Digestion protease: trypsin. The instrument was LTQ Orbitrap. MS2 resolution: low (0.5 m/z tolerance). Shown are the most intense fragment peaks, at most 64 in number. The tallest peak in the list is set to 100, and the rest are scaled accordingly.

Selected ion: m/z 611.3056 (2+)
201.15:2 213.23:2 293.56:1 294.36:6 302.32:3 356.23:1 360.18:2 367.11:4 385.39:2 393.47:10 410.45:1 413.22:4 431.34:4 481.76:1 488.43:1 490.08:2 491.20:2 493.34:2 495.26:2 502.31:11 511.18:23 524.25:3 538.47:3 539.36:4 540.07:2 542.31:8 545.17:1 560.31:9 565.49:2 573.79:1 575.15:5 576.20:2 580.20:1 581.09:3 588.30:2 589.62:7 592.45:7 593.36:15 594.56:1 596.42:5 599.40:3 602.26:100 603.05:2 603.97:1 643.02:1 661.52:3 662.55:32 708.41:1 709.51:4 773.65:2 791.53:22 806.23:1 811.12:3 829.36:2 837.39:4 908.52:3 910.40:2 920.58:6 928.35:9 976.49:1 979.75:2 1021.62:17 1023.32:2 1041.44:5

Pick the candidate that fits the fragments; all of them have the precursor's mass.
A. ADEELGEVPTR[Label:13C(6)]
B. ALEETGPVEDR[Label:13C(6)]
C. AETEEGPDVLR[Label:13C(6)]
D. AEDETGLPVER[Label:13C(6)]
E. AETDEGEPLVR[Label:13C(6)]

The answer is C.

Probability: 99%
Assigned peaks: {"294.36": "y2", "302.32": "b3", "393.47": "y3", "413.22": "b4-H2O", "431.34": "b4", "502.31": "y9-H2O²⁺", "511.18": "y9²⁺", "542.31": "b5-H2O", "560.31": "b5", "599.40": "b6-H2O", "602.26": "prec-H2O²⁺", "662.55": "y6", "791.53": "y7", "829.36": "b8", "910.40": "b9-H2O", "920.58": "y8", "928.35": "b9", "1021.62": "y9", "1041.44": "b10"}